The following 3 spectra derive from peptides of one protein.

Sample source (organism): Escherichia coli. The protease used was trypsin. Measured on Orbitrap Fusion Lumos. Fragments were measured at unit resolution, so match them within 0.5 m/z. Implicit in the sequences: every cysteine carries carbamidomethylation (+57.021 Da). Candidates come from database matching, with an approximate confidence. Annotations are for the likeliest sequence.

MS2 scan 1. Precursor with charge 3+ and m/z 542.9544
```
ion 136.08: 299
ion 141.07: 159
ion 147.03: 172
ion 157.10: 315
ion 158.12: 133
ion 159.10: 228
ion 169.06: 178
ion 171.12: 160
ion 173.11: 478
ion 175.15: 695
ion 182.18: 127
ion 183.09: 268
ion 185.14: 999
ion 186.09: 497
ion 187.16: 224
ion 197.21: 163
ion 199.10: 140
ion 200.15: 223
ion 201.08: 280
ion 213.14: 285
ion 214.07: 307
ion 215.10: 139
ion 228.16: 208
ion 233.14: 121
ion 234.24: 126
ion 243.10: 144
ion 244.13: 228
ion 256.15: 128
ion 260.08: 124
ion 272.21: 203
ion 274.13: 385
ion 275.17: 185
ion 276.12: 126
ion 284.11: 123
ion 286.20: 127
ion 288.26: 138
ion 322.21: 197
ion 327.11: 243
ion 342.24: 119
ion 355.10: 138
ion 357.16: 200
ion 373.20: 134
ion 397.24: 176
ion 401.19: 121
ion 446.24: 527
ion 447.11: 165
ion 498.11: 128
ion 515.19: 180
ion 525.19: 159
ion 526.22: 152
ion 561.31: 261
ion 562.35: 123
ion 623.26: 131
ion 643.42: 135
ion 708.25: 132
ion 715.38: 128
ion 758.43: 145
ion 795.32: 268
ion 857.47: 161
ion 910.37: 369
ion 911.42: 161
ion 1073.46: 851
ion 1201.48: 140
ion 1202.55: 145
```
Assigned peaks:
175.15: y1
288.26: y2
446.24: y4
561.31: y5
708.25: y6
795.32: y7
910.37: y8
1073.46: y9
1201.48: y10
213.14: b2
327.11: b3
157.10: y1-H2O
342.24: y3-NH3
185.14: a2
136.08: Y immonium
447.11: y4 M+1
562.35: y5 M+1
911.42: y8 M+1
ID: LVNVKYDSFDSALR
Estimated probability: 99%
Could also be: none

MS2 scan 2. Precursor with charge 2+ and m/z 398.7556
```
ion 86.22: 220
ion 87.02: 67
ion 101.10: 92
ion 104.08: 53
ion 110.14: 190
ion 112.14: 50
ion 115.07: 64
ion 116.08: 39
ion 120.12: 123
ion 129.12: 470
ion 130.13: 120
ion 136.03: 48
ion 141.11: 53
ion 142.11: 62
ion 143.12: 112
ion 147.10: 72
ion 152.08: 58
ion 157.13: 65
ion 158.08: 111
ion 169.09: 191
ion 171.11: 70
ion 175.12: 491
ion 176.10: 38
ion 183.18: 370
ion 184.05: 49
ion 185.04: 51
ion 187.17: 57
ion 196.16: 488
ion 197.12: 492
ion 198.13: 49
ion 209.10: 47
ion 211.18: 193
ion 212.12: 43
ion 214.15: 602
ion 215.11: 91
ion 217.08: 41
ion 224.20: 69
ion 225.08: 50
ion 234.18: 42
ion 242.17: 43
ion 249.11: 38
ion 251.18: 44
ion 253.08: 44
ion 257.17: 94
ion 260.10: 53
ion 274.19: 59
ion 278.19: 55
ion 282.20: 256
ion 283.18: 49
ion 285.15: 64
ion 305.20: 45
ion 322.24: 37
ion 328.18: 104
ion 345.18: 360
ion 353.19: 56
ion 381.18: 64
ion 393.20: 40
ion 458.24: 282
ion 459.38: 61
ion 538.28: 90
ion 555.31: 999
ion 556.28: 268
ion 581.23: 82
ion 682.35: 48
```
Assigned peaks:
175.12: y1
274.19: y2
345.18: y3
458.24: y4
555.31: y5
242.17: b2
157.13: y1-H2O
158.08: y1-NH3
257.17: y2-NH3
328.18: y3-NH3
538.28: y5-NH3
224.20: b2-H2O
322.24: b3-NH3
101.10: a1
214.15: a2
86.22: L/I immonium
459.38: y4 M+1
556.28: y5 M+1
ID: QIPIAVR
Estimated probability: 99%
Could also be: none

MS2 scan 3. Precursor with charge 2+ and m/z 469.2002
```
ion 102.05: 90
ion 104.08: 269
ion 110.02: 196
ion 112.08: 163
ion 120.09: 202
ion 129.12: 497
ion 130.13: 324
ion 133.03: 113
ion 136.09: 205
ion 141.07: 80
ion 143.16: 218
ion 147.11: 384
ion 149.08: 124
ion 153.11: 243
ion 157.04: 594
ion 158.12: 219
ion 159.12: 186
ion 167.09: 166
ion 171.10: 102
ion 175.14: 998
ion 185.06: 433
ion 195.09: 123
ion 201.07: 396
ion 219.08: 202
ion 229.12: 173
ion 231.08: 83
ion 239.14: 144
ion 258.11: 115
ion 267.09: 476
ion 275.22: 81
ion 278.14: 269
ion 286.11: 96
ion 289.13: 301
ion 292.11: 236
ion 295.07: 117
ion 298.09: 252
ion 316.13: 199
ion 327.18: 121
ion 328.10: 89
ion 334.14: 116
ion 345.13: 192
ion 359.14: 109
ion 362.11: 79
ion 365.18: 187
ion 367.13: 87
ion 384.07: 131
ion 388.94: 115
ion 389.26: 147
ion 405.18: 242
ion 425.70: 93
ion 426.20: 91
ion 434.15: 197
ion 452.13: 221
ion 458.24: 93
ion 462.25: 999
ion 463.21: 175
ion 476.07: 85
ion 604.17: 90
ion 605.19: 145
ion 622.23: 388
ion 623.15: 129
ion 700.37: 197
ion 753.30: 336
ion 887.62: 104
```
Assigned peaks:
147.11: y1
278.14: y2
365.18: y3
462.25: y4
622.23: y5
753.30: y6
425.70: y7++
185.06: b2
316.13: b3
476.07: b4
129.12: y1-H2O
605.19: y5-NH3
167.09: b2-H2O
298.09: b3-H2O
458.24: b4-H2O
157.04: a2
104.08: M immonium
463.21: y4 M+1
623.15: y5 M+1
ID: SPMCPSMK
Estimated probability: 99%
Could also be: none

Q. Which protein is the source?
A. D-2-hydroxyglutarate dehydrogenase (ydiJ, P77748).

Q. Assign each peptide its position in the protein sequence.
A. LVNVKYDSFDSALR (287-300), QIPIAVR (563-569), SPMCPSMK (591-598).

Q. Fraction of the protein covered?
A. 29 of 1018 residues; coverage 3%.